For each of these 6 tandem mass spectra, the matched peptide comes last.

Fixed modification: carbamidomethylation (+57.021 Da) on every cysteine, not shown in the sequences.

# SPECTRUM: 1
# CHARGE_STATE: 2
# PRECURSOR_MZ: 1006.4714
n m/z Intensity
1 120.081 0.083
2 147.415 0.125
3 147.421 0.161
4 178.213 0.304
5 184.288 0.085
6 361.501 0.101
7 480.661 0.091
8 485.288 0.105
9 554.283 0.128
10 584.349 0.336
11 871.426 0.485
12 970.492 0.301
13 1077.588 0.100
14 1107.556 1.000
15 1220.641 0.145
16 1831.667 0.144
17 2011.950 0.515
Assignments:
* 120.081 = imm. F
* 485.288 = y4
* 554.283 = y10²⁺
* 584.349 = y5
* 871.426 = y8
* 970.492 = y9
* 1107.556 = y10
* 1220.641 = y11
* 2011.950 = prec
Proposed peptides: {"AFDDEDVIHVDGDVNPVR": "good"}

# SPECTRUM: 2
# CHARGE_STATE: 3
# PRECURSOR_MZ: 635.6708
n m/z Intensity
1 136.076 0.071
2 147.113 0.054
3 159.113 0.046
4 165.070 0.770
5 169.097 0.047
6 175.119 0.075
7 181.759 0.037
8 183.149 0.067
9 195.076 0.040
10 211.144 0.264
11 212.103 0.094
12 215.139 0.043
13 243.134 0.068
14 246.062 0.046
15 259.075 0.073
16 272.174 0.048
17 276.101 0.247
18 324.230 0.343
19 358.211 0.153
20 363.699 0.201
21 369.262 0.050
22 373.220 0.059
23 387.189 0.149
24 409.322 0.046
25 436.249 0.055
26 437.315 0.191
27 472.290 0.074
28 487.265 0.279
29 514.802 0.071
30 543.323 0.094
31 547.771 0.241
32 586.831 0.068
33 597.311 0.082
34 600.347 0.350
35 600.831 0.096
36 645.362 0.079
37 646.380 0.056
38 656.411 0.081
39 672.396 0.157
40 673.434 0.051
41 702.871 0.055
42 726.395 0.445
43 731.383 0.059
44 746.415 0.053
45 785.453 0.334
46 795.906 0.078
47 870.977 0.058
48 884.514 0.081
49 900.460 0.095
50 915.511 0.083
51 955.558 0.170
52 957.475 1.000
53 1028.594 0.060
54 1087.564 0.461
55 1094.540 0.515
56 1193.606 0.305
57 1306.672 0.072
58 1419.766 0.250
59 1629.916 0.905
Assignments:
* 175.119 = y1
* 183.149 = int. PI-CO
* 211.144 = int. PI
* 212.103 = b2-CH4SO
* 259.075 = b2-NH3
* 276.101 = b2
* 324.230 = int. PII
* 437.315 = int. PIII
* 487.265 = y4
* 547.771 = y11²⁺
* 597.311 = y12²⁺
* 600.347 = y5
* 870.977 = y17-NH3²⁺
* 900.460 = y9
* 957.475 = y10
* 1094.540 = y11
* 1193.606 = y12
* 1306.672 = y13
* 1419.766 = y14
* 1629.916 = y16
Proposed peptides: {"M[Oxidation]QPIIIVHGGAGDIPQSR": "firm"}

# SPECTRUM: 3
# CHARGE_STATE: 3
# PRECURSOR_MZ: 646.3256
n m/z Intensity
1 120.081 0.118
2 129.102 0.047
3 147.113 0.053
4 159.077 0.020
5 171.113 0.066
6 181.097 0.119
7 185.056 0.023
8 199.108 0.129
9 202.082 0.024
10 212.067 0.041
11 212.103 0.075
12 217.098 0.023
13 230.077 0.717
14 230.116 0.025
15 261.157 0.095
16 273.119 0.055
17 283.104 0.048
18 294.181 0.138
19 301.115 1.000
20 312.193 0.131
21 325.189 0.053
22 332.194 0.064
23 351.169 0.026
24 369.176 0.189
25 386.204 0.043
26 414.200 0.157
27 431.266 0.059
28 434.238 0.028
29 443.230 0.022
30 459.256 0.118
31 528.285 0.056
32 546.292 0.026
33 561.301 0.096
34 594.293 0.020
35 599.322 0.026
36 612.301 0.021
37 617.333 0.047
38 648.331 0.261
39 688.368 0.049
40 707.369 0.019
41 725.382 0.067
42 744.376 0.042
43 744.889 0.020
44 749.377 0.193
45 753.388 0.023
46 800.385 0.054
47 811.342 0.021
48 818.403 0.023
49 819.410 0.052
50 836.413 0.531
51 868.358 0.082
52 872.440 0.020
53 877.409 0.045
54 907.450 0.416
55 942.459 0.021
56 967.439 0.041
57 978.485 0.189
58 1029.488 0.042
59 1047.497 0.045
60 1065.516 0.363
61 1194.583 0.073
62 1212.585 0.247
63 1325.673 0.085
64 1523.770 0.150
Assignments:
* 120.081 = imm. F
* 129.102 = y1-H2O
* 147.113 = y1
* 159.077 = int. SA
* 171.113 = int. PT-CO
* 181.097 = int. PT-H2O
* 199.108 = int. PT
* 202.082 = a2
* 212.067 = b2-H2O
* 212.103 = int. TQ-H2O
* 230.077 = b2
* 230.116 = int. TQ
* 261.157 = y2
* 273.119 = a3
* 283.104 = b3-H2O
* 294.181 = int. IPT-H2O
* 301.115 = b3
* 312.193 = int. IPT
* 332.194 = y3
* 386.204 = a4
* 414.200 = b4
* 443.230 = y4-NH3
* 546.292 = y16³⁺
* 561.301 = y5
* 594.293 = b6-H2O
* 612.301 = b6
* 617.333 = int. PTLFSA
* 648.331 = y6
* 707.369 = b7-H2O
* 725.382 = b7
* 749.377 = y7
* 753.388 = y15-H2O²⁺
* 818.403 = y8-H2O
* 836.413 = y8
* 907.450 = y9
* 942.459 = b9-NH3
* 978.485 = y10
* 1047.497 = y11-H2O
* 1065.516 = y11
* 1194.583 = y12-H2O
* 1212.585 = y12
* 1325.673 = y13
* 1523.770 = y15
Proposed peptides: {"DNAIPTLFSAASTSTQANK": "firm"}

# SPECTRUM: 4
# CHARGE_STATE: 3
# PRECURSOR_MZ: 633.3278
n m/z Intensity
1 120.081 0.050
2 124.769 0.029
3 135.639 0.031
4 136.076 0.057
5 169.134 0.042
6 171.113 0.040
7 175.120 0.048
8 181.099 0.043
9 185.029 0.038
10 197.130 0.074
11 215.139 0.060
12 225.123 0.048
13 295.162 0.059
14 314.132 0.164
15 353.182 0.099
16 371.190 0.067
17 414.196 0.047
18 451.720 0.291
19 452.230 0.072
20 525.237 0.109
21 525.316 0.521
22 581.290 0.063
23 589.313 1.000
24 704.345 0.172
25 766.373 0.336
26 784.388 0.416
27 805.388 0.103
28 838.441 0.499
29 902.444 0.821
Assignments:
* 171.113 = int. AV
* 175.120 = y1
* 215.139 = a2
* 225.123 = b2-H2O
* 295.162 = y5²⁺
* 353.182 = b3-H2O
* 371.190 = b3
* 451.720 = y8²⁺
* 525.316 = y5-CH4SO
* 581.290 = b5-H2O
* 589.313 = y5
* 704.345 = y6
* 766.373 = b7-H2O
* 784.388 = b7
* 805.388 = y7
* 838.441 = y8-CH4SO
* 902.444 = y8
Proposed peptides: {"EIQLDNAVLPTDPGM[Oxidation]IR": "good"}

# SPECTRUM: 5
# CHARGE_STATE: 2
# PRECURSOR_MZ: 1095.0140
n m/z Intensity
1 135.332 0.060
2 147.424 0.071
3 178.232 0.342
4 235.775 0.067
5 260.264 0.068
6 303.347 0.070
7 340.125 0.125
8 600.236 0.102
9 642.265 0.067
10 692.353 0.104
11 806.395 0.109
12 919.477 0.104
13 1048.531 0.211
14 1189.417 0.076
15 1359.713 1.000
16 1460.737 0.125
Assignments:
* 340.125 = b3-NH3
* 600.236 = b5
* 692.353 = y6
* 806.395 = y7
* 919.477 = y8
* 1048.531 = y9
* 1359.713 = y12
* 1460.737 = y13
Proposed peptides: {"NNQNEETPTIELNTTDLDK": "good"}

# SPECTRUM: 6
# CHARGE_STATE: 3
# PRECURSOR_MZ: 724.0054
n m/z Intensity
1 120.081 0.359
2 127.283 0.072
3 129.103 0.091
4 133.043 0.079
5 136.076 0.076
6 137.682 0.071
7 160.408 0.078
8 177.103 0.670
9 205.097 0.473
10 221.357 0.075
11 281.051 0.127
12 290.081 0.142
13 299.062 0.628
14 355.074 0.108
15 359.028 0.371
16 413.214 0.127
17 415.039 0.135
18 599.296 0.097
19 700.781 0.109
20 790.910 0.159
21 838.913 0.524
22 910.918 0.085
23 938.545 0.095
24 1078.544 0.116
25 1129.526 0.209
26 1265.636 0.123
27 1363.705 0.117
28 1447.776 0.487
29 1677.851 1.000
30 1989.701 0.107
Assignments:
* 120.081 = imm. F
* 129.103 = y1-H2O
* 133.043 = imm. C(cam)
* 177.103 = a2
* 205.097 = b2
* 413.214 = y3
* 599.296 = y4
* 838.913 = y15²⁺
* 938.545 = y7
* 1363.705 = y12
Proposed peptides: {"GFECPSEGSSGHLLLWHEK": "good"}

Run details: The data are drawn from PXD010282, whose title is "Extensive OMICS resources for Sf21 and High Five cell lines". Organisms in this study: Spodoptera frugiperda and Trichoplusia ni. The digestion used trypsin. Note that fragments of known charge are reported as if singly charged.